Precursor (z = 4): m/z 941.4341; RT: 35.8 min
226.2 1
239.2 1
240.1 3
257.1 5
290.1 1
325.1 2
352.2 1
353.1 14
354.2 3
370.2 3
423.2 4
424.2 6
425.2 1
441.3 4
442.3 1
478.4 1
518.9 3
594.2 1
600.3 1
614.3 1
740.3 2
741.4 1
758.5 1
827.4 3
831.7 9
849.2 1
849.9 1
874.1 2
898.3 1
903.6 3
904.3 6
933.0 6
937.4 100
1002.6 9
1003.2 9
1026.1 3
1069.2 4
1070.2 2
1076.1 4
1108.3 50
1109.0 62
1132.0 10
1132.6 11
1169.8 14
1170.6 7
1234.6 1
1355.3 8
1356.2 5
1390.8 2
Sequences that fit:
  QQLAPGYPKAPGSSEDSSDTSSEDEEDAKRPQMPK	90%
Elemental formula: C155H244N44O63S
Error: +2.9 ppm
Share of listed intensity explained: 39%
Bond coverage: 8 of 34
Protein: Treacle protein domain-containing protein (Tcof1, Q3TAB2)
Position in protein: 348-382
Residues whose order the peaks leave open: G6-Y7, P8-A10, P11-D16, S17-K29, R30-K35
Fragment assignments:
1069.2 → y19^2
1355.3 → y25^2
1002.6 → y28^3 +PKA
1076.1 → y30^3 +GY
1108.3 → y31^3 +P
1132.0 → y32^3 +A
1169.8 → y33^3 +L
257.1 → b2 +QQ
370.2 → b3 +L
441.3 → b4 +A
1003.2 → b29^3
240.1 → b2-NH3
353.1 → b3-NH3
423.2 → b4-H2O
424.2 → b4-NH3
827.4 → a8
354.2 → b3-NH3 13C
425.2 → b4-NH3 13C
442.3 → b4 13C

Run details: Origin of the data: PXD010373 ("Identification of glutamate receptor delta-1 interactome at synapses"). The origin of the sample is Mus musculus. Digestion protease: trypsin. Measured on Orbitrap Fusion Lumos (HCD). Expect fragment mass errors of up to 0.5 m/z.